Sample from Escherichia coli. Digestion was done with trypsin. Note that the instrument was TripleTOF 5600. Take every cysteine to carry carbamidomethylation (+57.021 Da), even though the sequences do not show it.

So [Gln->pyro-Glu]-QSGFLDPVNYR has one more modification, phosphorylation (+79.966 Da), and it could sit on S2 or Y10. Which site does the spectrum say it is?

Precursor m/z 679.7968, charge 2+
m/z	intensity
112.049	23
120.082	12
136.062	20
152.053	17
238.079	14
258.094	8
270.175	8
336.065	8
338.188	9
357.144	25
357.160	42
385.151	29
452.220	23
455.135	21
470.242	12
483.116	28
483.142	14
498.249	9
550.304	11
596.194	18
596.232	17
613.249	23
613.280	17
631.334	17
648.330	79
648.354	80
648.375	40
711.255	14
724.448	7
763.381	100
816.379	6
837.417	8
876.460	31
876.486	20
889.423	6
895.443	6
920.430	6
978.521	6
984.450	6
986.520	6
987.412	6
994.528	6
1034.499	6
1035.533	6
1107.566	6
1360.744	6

The modification sits at S2, so the peptide is [Gln->pyro-Glu]-QS[Phospho]GFLDPVNYR. S2, not Y10, is consistent with y5 at 648.354, y6 at 763.381 and y7 at 876.460.

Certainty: 0.99
Peaks accounted for: 338.188 -> y2; 452.220 -> y3; 648.354 -> y5; 763.381 -> y6; 876.460 -> y7; 336.065 -> b3; 483.142 -> b4; 711.255 -> b6; 631.334 -> y5-NH3; 238.079 -> b3-H3PO4; 385.151 -> b4-H3PO4; 498.249 -> b5-H3PO4; 613.280 -> b6-H3PO4; 455.135 -> a4; 120.082 -> F immonium